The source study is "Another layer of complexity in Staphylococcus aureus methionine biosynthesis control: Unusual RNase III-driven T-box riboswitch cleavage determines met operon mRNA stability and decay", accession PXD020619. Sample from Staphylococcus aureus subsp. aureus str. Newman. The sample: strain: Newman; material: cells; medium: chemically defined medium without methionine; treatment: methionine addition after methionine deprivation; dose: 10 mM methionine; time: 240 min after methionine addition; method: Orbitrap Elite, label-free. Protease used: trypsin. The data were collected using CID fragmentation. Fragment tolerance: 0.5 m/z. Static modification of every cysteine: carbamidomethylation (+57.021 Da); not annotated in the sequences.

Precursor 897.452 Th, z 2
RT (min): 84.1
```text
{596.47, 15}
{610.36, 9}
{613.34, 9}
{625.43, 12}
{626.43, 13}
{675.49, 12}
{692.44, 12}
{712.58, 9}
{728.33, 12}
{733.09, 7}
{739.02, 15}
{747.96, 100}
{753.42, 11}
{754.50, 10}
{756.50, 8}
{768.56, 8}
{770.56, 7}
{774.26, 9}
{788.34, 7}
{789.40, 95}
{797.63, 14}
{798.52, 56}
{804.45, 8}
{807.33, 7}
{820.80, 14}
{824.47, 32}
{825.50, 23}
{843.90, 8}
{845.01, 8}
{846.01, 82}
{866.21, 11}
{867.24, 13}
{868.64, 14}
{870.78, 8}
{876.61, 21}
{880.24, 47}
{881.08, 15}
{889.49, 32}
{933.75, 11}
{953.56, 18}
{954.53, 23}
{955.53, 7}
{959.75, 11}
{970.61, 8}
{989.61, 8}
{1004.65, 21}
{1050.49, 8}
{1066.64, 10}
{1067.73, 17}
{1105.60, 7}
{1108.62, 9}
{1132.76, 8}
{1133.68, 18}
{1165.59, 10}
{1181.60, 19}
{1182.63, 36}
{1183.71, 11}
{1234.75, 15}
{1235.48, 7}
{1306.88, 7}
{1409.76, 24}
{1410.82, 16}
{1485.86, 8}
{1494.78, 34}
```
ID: SNLANLDLEAQSEVYK
Reliability: very likely, 90%
Alternative assignments: none close
Mods: none
Elemental formula: C77H124N20O29
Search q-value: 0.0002
Protein match: Uncharacterized protein (NWMN_0987, A0A0H3K843)
Species: Staphylococcus aureus
Peak labels:
596.47: b6-NH3+
613.34: b6+
625.43: y5+
728.33: b7+
753.42: y6+
807.33: y7-NH3+
824.47: y7+
845.01: y15-H2O++
953.56: y8+
970.61: b9+
1066.64: y9+
1181.60: y10+